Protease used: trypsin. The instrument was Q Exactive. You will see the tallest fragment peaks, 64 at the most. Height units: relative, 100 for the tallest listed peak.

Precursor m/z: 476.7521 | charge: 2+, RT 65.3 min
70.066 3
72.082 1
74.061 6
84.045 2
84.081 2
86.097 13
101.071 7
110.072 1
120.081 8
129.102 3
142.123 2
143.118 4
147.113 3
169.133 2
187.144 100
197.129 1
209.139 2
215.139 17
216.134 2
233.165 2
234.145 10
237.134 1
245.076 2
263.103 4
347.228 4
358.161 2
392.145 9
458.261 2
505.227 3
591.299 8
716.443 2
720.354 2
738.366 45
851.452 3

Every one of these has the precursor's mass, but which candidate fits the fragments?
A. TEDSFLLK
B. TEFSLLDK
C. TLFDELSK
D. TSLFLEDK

Pick C, TLFDELSK.

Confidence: 99%
Assignments: 74.061 [a1+], 84.045 [imm E-H2O], 84.081 [imm K-NH3], 86.097 [imm L/I], 120.081 [imm F], 129.102 [y1-H2O+], 147.113 [y1+], 187.144 [a2+], 197.129 [b2-H2O+], 215.139 [b2+], 216.134 [y2-H2O+], 234.145 [y2+], 245.076 [internal DE], 263.103 [internal FD], 347.228 [y3+], 358.161 [internal DEL], 392.145 [internal FDE], 458.261 [y4-H2O+], 505.227 [internal LFDE], 591.299 [y5+], 720.354 [y6-H2O+], 738.366 [y6+], 851.452 [y7+]